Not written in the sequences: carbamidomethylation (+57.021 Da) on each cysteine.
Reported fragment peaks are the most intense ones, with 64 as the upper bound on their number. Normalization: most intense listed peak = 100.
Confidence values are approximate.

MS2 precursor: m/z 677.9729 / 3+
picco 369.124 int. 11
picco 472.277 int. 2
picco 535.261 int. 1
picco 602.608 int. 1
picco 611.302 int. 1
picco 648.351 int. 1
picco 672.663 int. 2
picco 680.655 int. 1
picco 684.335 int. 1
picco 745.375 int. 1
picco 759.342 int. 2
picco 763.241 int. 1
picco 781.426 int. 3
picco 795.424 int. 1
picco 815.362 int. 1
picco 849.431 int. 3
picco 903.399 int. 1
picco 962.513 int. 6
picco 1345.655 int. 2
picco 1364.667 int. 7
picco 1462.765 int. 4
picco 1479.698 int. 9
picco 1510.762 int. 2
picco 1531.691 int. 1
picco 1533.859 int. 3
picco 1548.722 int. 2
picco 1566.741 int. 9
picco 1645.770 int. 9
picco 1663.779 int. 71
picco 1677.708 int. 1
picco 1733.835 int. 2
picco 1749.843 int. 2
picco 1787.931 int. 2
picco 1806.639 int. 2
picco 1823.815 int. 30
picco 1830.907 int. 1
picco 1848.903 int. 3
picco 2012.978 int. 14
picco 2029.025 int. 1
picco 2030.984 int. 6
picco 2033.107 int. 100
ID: [-17.0265]-QPCPSDGDMVIDEDKSKK, very likely, 90%
Modified residues: cyclisation to pyroglutamate on the N-terminus; Elemental formula: C83H134N22O33S2; Calculated monoisotopic mass: 2030.8925 Da; Precursor error: +2.1 ppm; Intensity explained: 49%; Bond coverage: 7 of 17; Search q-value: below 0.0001; Residues the ladder does not order: Q1-P2, G7-V10, D12-K18
Peak annotations: 369.124 is b3; 849.431 is y7; 903.399 is y16-18^2; 962.513 is y8; 1364.667 is y12; 1479.698 is y13; 1548.722 is y14-18; 1566.741 is y14; 1645.770 is y15-18; 1663.779 is y15; 1823.815 is y16

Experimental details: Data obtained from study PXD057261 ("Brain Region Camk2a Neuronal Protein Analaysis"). Sample organism: Mus musculus. Sample conditions: extract: BONCAT-labelled protein enrichment (DBCO beads). Digestion enzyme: trypsin. The spectra were recorded on timsTOF Pro.